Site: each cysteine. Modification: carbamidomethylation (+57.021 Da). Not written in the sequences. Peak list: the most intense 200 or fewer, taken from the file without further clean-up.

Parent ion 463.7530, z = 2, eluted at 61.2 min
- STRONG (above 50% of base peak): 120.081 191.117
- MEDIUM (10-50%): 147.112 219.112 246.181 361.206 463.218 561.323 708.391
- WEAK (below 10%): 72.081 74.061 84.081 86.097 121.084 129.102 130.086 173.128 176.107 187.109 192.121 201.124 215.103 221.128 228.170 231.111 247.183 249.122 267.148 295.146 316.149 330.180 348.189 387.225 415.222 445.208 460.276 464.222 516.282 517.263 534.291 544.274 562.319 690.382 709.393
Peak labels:
147.112 → y1+ +K
246.181 → y2+ +V
361.206 → y3+ +D
460.276 → y4+ +V
561.323 → y5+ +T
708.391 → y6+ +F
219.112 → b2+ +AF
129.102 → y1-H2O+
130.086 → y1-NH3+
228.170 → y2-H2O+
690.382 → y6-H2O+
191.117 → a2+
173.128 → TV-CO internal
187.109 → VD-CO internal
201.124 → TV internal
215.103 → VD internal
221.128 → FT-CO internal
231.111 → FT-H2O internal
249.122 → FT internal
267.148 → FF-CO internal
295.146 → FF internal
316.149 → TVD internal
330.180 → FTV-H2O internal
348.189 → FTV internal
463.218 → FTVD internal
72.081 → Imm-V
74.061 → Imm-T
84.081 → Imm-K-NH3
120.081 → Imm-F
121.084 → Imm-F isotope
192.121 → a2+ isotope
247.183 → y2+ isotope
464.222 → FTVD internal isotope
709.393 → y6+ isotope
Peptide call: AFFTVDVK (firm, 99%)
Modified residues: none | Monoisotopic mass: 925.4909 Da | Explained intensity: 95% | Bond coverage: 6 of 7 | Measured neutral mass: 925.491 Da

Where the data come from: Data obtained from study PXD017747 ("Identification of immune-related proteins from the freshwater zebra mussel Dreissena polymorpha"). Material from Dreissena polymorpha was analysed. Cleavage enzyme: trypsin. Measured on Q Exactive HF.